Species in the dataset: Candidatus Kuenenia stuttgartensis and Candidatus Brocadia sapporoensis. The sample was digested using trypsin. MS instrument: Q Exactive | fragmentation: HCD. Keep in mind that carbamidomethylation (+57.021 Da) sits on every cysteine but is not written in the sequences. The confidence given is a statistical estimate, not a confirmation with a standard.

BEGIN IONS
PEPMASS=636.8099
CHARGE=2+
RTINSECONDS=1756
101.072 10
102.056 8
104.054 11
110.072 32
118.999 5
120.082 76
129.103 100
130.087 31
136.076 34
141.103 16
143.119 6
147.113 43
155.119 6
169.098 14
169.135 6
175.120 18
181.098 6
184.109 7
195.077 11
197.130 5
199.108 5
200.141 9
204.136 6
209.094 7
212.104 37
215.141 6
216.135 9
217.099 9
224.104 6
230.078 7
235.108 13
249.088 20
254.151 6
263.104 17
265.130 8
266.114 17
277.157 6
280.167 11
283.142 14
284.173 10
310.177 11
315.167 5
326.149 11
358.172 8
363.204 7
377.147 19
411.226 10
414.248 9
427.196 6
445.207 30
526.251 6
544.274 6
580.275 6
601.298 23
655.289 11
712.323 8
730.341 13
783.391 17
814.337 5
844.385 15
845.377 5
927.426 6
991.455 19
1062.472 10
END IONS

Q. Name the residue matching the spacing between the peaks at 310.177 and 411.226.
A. The separation is 101.049, consistent with threonine (T) at residue mass 101.048.

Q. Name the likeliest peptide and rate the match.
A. FDNLKEDTYK
Certainty: very strong
Lower-ranked matches: -

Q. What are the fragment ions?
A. imm(E) at 102.056, imm(F) at 120.082, y1-H2O at 129.103, y1-NH3 at 130.087, imm(Y) at 136.076, y1 at 147.113, a2 at 235.108, b2 at 263.104, y2 at 310.177, b3 at 377.147, y3 at 411.226, y4 at 526.251, b5-NH3 at 601.298, b6-NH3 at 730.341, y6 at 783.391, b7-H2O at 844.385, b7-NH3 at 845.377

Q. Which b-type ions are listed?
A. b2 and b3.

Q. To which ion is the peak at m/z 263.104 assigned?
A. m/z 263.104 is identified as b2, representing the first 2 residues (FD), charge 1+.